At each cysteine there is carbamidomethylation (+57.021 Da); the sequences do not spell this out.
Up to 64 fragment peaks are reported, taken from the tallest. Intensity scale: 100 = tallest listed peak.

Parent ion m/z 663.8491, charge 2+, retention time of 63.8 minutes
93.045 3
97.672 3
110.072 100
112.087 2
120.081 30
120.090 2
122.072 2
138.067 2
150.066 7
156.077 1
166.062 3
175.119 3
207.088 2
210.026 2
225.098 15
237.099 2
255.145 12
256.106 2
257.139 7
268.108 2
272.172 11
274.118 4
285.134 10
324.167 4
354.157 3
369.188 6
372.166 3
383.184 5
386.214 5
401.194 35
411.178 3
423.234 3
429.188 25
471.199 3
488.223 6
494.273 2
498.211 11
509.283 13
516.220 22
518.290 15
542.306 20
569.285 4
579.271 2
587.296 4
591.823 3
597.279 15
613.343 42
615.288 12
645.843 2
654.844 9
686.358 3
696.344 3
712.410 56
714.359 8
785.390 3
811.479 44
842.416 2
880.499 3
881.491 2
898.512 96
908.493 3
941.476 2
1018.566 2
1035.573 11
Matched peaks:
* 175.12 = y(1)
* 272.17 = y(2)
* 386.21 = y(3)
* 542.31 = y(5)
* 613.34 = y(6)
* 712.41 = y(7)
* 811.48 = y(8)
* 898.51 = y(9)
* 1035.57 = y(10)
* 518.29 = y(10)++
* 591.82 = y(11)++
* 429.19 = b(4)
* 516.22 = b(5)
* 615.29 = b(6)
* 714.36 = b(7)
* 785.39 = b(8)
* 842.42 = b(9)
* 255.15 = y(2)-NH3
* 369.19 = y(3)-NH3
* 880.50 = y(9)-H2O
* 881.49 = y(9)-NH3
* 509.28 = y(10)-H2O++
* 274.12 = b(3)-H2O
* 411.18 = b(4)-H2O
* 498.21 = b(5)-H2O
* 597.28 = b(6)-H2O
* 696.34 = b(7)-H2O
* 401.19 = a(4)
* 488.22 = a(5)
* 587.30 = a(6)
* 686.36 = a(7)
* 654.84 = prec-H2O++
* 207.09 = internal-HS-H2O
* 225.10 = internal-HS
* 257.14 = internal-FH-CO
* 285.13 = internal-FH
* 324.17 = internal-HSV
* 354.16 = internal-SFH-H2O
* 372.17 = internal-SFH
* 423.23 = internal-HSVV
* 110.07 = Imm-H
* 112.09 = Imm-R-NH3
* 120.08 = Imm-F
Plausible peptides:
* GSFHSVVAGVNPR (confidence 0.99)
Modified residues: none
Molecular formula: C58H91N19O17
Precursor error: -0.3 ppm
Bonds covered: 11 of 12
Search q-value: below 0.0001
Protein match: Uncharacterized protein (LtaPh_2702300, A0A640KIW7)
Residues: 9-21
Neutral mass: 1325.684 Da
Order not fixed by the main ion series: G1-S2

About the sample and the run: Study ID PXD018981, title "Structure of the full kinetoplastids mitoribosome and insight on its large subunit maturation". Species listed for the study: Leishmania tarentolae and Trypanosoma cruzi cruzi. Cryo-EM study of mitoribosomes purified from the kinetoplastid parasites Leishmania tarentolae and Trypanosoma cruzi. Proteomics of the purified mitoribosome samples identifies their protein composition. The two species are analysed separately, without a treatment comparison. Enzyme used for proteolysis: trypsin. The measurements were made on Q Exactive.